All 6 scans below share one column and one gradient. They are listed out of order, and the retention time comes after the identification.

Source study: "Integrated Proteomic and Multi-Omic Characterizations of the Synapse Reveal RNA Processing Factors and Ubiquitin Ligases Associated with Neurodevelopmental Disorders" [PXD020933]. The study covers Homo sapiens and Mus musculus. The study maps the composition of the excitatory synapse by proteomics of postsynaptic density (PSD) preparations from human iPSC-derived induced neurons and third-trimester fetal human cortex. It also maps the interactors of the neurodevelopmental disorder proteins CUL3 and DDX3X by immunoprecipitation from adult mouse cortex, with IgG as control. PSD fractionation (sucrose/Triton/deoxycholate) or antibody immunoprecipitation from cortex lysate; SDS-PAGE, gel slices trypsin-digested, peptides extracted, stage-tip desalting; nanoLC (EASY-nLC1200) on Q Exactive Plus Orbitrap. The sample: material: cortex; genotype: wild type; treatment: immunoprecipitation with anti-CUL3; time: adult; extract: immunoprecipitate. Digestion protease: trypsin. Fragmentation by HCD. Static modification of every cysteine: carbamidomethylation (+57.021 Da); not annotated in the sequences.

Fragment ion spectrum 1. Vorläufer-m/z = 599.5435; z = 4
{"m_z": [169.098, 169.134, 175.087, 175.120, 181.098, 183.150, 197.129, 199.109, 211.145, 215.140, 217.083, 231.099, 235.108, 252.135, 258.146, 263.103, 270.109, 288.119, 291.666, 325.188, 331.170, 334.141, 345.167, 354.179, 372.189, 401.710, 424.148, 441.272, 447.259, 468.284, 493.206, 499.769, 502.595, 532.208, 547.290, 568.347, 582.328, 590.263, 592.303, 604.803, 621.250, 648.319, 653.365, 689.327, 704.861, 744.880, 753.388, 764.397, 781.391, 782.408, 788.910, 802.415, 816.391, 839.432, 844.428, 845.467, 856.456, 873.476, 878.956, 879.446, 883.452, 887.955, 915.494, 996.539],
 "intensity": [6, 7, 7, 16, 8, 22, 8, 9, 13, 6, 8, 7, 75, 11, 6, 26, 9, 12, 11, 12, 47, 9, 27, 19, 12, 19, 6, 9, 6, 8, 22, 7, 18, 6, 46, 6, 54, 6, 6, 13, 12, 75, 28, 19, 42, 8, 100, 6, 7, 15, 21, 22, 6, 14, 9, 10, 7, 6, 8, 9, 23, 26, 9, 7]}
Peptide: DFASEAPTAPLSDACPLSPHRR
Assignment confidence: 0.99
What each peak is: 169.10 internal AP, 175.12 y1, 181.10 internal PT-H2O, 183.15 internal PL-CO, 199.11 internal PT, 211.15 internal PL, 217.08 internal SE, 235.11 a2, 263.10 b2, 270.11 internal ASE-H2O, 288.12 internal ASE, 334.14 b3, 468.28 y3, 502.60 y13^3, 532.21 b5-H2O, 547.29 y9^2, 592.30 y16^3, 604.80 y10^2, 621.25 b6, 648.32 y11^2, 704.86 y12^2, 744.88 y13-NH3^2, 753.39 y13^2, 788.91 y14^2, 839.43 y15^2, 878.96 y16-H2O^2, 879.45 y16-NH3^2, 887.96 y16^2
Eluted at 63.4 min

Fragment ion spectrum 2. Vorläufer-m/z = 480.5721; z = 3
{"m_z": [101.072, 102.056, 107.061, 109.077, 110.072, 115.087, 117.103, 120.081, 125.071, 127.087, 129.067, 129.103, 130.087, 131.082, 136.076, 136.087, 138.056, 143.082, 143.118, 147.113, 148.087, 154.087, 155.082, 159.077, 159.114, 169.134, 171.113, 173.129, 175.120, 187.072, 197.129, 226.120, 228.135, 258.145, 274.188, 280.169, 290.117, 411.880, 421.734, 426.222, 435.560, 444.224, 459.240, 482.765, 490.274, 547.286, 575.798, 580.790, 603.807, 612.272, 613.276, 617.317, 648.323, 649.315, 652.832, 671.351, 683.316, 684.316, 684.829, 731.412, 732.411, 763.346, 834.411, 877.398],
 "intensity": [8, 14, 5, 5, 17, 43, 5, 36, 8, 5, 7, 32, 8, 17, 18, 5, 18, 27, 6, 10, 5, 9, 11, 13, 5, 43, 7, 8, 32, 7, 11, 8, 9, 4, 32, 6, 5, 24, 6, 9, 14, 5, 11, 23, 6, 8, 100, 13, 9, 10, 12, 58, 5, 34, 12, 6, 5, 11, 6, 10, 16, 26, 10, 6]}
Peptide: AAM(ox)GELYEREVR
Assignment confidence: 0.98
What each peak is: 102.06 E immonium, 115.09 a2, 125.07 b2-H2O, 136.08 Y immonium, 143.08 b2, 175.12 y1, 226.12 b3-CH4SO, 274.19 y2, 280.17 y4^2, 290.12 b3, 426.22 y6^2, 459.24 precursor-CH4SO^3, 482.77 y7^2, 547.29 y8^2, 575.80 y9^2, 617.32 y10-CH4SO^2, 649.32 y10^2, 652.83 y11-CH4SO^2, 671.35 y5-NH3, 684.83 y11^2, 834.41 y6-NH3
Eluted at 33.9 min

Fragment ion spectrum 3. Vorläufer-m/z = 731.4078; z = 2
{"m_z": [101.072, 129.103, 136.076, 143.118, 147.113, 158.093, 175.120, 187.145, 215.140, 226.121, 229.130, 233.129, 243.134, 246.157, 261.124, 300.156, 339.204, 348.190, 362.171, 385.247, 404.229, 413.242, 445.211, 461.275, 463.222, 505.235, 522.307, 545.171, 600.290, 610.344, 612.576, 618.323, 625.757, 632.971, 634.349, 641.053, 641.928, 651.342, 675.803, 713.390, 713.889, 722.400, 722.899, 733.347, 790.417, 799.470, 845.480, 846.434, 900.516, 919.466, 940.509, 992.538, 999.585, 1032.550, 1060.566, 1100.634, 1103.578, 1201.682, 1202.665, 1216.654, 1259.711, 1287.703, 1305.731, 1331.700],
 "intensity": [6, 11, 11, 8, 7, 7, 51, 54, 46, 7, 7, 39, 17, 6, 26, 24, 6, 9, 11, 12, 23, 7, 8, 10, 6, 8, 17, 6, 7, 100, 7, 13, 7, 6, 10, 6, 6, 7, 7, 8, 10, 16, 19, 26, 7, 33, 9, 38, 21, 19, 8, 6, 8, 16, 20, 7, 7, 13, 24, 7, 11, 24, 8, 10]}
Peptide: IEGLIEREYLAR
Assignment confidence: 0.99
What each peak is: 136.08 Y immonium, 158.09 y1-NH3, 175.12 y1, 215.14 a2, 229.13 y2-NH3, 243.13 b2, 246.16 y2, 300.16 b3, 348.19 internal YLA, 385.25 a4, 404.23 y6^2, 413.24 b4, 522.31 y4, 610.34 y10^2, 651.34 y5, 722.40 precursor-H2O^2, 722.90 precursor-NH3^2, 790.42 y6-NH3, 919.47 y7-NH3, 940.51 b8, 1032.55 y8-NH3, 1103.58 b9, 1201.68 y10-H2O, 1202.67 y10-NH3, 1216.65 b10, 1287.70 b11, 1331.70 y11-NH3
Eluted at 58.7 min

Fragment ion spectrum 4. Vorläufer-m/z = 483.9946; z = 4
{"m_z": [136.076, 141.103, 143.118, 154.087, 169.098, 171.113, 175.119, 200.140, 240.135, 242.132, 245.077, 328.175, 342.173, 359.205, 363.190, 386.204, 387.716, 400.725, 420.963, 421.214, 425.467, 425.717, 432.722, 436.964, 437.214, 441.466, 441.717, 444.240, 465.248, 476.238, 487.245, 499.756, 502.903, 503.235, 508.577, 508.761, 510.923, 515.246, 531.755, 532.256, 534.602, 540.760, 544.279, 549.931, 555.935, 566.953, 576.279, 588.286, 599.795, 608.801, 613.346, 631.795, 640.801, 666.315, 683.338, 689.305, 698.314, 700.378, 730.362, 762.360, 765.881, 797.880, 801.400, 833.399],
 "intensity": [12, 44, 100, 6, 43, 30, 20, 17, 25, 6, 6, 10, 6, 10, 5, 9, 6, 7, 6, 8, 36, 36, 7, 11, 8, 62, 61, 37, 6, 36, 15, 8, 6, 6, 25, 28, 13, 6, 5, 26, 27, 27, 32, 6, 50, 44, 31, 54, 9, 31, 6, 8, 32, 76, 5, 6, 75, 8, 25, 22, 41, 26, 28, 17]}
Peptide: AVPAAKDEAESM(ox)SGLRER
Assignment confidence: 0.99
What each peak is: 141.10 internal PA-CO, 143.12 a2, 169.10 internal PA, 171.11 b2, 175.12 y1, 200.14 internal AK, 240.14 internal PAA, 245.08 internal DE, 359.21 y6^2, 386.20 internal AAKD, 400.73 y7-CH4SO^2, 432.72 y7^2, 441.47 y16^4, 441.72 y16^4 iso1, 444.24 y8-CH4SO^2, 476.24 y8^2, 508.58 y13^3, 508.76 y9-CH4SO^2, 531.76 y9-H2O^2, 532.26 y14^3, 540.76 y9^2, 544.28 y10-CH4SO^2, 555.94 y15^3, 576.28 y10^2, 588.29 y16^3, 608.80 y11-CH4SO^2, 613.35 y5-NH3, 631.80 y11-H2O^2, 640.80 y11^2, 666.32 y12-CH4SO^2, 689.31 y12-H2O^2, 698.31 y12^2, 700.38 y6-NH3, 730.36 y13-CH4SO^2, 762.36 y13^2, 765.88 y14-CH4SO^2, 797.88 y14^2, 801.40 y15-CH4SO^2, 833.40 y15^2
Eluted at 31.1 min

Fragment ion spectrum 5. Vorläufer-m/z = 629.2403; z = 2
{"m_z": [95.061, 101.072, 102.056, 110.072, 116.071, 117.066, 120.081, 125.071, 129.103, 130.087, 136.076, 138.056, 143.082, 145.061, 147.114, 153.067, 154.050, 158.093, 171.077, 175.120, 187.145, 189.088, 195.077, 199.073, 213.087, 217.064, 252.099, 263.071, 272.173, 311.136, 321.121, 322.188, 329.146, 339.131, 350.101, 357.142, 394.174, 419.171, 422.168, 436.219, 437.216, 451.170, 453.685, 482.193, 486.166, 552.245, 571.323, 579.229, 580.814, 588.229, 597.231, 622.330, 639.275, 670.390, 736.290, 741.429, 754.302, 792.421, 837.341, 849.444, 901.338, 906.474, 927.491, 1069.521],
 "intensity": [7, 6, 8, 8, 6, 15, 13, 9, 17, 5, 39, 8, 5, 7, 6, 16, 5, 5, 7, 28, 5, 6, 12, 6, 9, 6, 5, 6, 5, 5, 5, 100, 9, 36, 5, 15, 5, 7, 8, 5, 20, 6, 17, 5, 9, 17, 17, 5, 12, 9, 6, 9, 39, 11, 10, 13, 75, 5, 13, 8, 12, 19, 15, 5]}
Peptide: (pyro)-QTGSM(ox)DSDDFR
Assignment confidence: 0.99
What each peak is: 101.07 Q immonium, 117.07 internal GS-CO, 120.08 F immonium, 145.06 internal GS, 158.09 y1-NH3, 175.12 y1, 195.08 b2-H2O, 213.09 b2, 252.10 b3-H2O, 263.07 internal M(ox)D, 311.14 y5-H2O^2, 322.19 y2, 329.15 a4, 339.13 b4-H2O, 350.10 internal SM(ox)D, 357.14 b4, 419.17 y7-CH4SO^2, 437.22 y3, 451.17 y7^2, 486.17 b5-H2O, 552.25 y4, 639.28 y5, 736.29 y6-H2O, 754.30 y6, 837.34 y7-CH4SO, 901.34 y7
Eluted at 43.9 min

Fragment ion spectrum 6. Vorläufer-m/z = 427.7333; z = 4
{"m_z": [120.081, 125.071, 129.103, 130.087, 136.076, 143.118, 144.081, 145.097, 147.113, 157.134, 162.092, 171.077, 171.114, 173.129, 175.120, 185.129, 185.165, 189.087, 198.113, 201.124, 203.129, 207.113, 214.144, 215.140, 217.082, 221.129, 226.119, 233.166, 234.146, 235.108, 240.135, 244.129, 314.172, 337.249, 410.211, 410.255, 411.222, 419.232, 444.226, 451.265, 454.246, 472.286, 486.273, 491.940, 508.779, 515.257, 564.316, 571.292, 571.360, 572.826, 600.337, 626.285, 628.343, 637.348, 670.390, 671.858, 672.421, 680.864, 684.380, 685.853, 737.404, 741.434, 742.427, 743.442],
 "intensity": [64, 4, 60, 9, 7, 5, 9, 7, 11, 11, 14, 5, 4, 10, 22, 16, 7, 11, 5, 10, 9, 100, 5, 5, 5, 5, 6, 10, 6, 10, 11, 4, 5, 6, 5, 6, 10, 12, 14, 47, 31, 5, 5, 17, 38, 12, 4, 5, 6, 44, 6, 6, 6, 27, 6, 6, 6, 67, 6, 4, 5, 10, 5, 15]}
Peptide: SFLSEKDSLLQRER
Assignment confidence: 0.99
What each peak is: 120.08 F immonium, 173.13 internal LS-CO, 175.12 y1, 189.09 internal SE-CO, 201.12 internal LS, 207.11 a2, 217.08 internal SE, 235.11 b2, 244.13 internal KD, 451.27 y7^2, 454.25 y11^3, 491.94 y12^3, 508.78 y8^2, 564.32 y9-NH3^2, 571.29 y4-NH3, 572.83 y9^2, 628.34 y10-H2O^2, 637.35 y10^2, 671.86 y11-H2O^2, 680.86 y11^2, 684.38 y5-NH3, 737.40 y12^2
Eluted at 51.7 min